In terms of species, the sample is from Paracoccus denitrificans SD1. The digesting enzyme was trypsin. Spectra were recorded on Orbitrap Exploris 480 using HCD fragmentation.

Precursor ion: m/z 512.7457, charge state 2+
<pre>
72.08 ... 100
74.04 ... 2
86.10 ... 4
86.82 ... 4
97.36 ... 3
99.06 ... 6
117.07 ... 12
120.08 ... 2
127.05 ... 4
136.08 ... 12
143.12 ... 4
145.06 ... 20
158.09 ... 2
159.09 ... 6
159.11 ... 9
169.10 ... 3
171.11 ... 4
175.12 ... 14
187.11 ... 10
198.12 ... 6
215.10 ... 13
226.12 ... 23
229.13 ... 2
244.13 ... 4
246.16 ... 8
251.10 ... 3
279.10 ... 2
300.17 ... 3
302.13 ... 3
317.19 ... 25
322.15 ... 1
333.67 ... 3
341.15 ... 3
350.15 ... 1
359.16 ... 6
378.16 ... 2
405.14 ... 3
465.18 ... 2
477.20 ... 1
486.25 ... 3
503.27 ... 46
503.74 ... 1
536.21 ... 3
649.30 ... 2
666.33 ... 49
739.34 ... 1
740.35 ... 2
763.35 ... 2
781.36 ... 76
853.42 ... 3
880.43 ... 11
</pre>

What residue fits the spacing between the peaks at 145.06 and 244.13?
A residue mass of 99.07, that of valine (V), matches the observed gap of 99.07.

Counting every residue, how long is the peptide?
Its length is 9 residues.

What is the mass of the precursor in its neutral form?
From (m/z − 1.00728) × 2 we get 1023.477 Da.

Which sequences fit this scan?
  GSVDYWAAR (prob. 99%)

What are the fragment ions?
m/z 175.12: y1
m/z 246.16: y2
m/z 317.19: y3
m/z 503.27: y4
m/z 666.33: y5
m/z 333.67: y5^2
m/z 781.36: y6
m/z 880.43: y7
m/z 145.06: b2
m/z 244.13: b3
m/z 359.16: b4
m/z 158.09: y1-NH3
m/z 229.13: y2-NH3
m/z 300.17: y3-NH3
m/z 486.25: y4-NH3
m/z 649.30: y5-NH3
m/z 763.35: y6-H2O
m/z 127.05: b2-H2O
m/z 226.12: b3-H2O
m/z 341.15: b4-H2O
m/z 117.07: a2
m/z 503.74: precursor-H2O^2
m/z 159.11: SV-CO internal
m/z 169.10: SV-H2O internal
m/z 187.11: SV internal
m/z 215.10: VD internal
m/z 251.10: DY-CO internal
m/z 279.10: DY internal
m/z 302.13: SVD internal
m/z 322.15: YW-CO internal
m/z 350.15: YW internal
m/z 378.16: VDY internal
m/z 465.18: DYW internal
m/z 536.21: DYWA internal
m/z 72.08: immonium V
m/z 136.08: immonium Y
m/z 159.09: immonium W

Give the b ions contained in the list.
b2, b3 and b4.

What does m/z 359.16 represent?
The peak at m/z 359.16 belongs to b4, i.e. the first 4 residues (GSVD), charge 1+.

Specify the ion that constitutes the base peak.
m/z 72.08 = immonium V; the immonium ion of valine.

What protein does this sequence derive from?
Large ribosomal subunit protein uL16 (rplP, A1B034), residues 88 to 96.